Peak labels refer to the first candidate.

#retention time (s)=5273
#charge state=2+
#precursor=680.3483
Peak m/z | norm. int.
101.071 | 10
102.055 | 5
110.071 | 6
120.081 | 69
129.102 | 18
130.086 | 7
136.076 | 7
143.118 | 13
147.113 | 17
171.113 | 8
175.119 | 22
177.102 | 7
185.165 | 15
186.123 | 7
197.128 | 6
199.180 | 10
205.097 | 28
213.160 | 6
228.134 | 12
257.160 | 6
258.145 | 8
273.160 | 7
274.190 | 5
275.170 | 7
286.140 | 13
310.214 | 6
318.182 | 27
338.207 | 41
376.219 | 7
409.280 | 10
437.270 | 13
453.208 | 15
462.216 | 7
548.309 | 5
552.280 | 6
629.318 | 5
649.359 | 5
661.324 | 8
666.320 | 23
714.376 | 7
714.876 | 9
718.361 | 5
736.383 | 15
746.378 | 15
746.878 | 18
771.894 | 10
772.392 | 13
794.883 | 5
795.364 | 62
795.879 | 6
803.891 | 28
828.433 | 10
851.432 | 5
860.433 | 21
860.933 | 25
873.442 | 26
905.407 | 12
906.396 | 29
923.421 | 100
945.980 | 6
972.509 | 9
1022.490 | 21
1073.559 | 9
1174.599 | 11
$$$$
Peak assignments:
  175.119 y(1)
  274.190 y(2)
  552.280 y(4)
  666.320 y(5)
  795.364 y(6)
  923.421 y(7)
  462.216 y(7)^2
  1022.490 y(8)
  338.207 b(3)
  257.160 y(2)-17
  905.407 y(7)-18
  906.396 y(7)-17
  453.208 y(7)-18^2
  548.309 b(5)-17
  197.128 a(2)
  310.214 a(3)
  101.071 imm(Q)
  102.055 imm(E)
  136.076 imm(Y)
Ranking:
* (-17.03)-QILVQENDYVR (almost certain, 99%)
Modified residues: cyclisation to pyroglutamate on the N-terminus; Theoretical neutral mass: 1358.6830 Da; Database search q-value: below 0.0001; Order taken from the database: Q1-L3, D8-Y9
Probably co-isolated: FGILDGLM(+15.99)TTVHSTTATQK [z=3] - y(1) 147.113, b(2) 205.097, y(2) 275.170, b(3) 318.182, y(3) 376.219, y(7) 736.383, y(8) 873.442, y(9) 972.509, y(10) 1073.559, y(11) 1174.599

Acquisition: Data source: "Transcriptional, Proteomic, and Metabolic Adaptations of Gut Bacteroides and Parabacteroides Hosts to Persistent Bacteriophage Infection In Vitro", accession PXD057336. Cleaved with trypsin. The measurements used Orbitrap Exploris 480 as the mass spectrometer and HCD for fragmentation.